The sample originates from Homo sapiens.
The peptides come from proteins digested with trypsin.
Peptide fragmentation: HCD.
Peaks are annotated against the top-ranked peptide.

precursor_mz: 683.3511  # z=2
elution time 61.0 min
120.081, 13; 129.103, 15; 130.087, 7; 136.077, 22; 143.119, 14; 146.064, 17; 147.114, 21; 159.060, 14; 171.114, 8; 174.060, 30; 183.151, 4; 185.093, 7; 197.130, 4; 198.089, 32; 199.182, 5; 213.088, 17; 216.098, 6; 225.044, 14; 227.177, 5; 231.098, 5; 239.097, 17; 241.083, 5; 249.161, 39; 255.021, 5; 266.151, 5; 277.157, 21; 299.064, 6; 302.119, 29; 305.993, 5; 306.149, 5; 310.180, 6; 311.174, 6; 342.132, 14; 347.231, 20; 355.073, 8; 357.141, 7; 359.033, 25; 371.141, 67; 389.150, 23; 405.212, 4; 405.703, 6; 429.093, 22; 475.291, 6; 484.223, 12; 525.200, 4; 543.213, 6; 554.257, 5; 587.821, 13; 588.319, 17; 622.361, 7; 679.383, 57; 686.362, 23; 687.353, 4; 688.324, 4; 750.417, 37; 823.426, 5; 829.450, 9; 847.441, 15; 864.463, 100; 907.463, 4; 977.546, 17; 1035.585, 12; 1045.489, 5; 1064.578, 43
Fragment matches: 147.114 = y1 +K, 347.231 = y3 +SL, 475.291 = y4 +Q, 622.361 = y5 +F, 679.383 = y6 +G, 750.417 = y7 +A, 864.463 = y8 +N, 977.546 = y9 +I, 1064.578 = y10 +S, 174.060 = b1 +[Acetyl]-M, 302.119 = b2 +Q, 389.150 = b3 +S, 129.103 = y1-H2O, 130.087 = y1-NH3, 847.441 = y8-NH3, 587.821 = y11-H2O²⁺, 371.141 = b3-H2O, 484.223 = b4-H2O, 146.064 = a1, 198.089 = internal-QS-H2O, 216.098 = internal-QS, 120.081 = Imm-F, 588.319 = y11-H2O²⁺ iso1
Best hit: [Acetyl]-MQSINAGFQSLK - 99%
Mods: acetylation on the N-terminus
Calculated mass: 1364.6758 Da
Share of listed intensity explained: 60%
Bonds covered: 10 of 11
Protein: Transcription factor AP-4 (TFAP4, Q01664)
Position in protein: 61-72
Measured neutral mass: 1364.688 Da
Order not shown by the fragments: S10-L11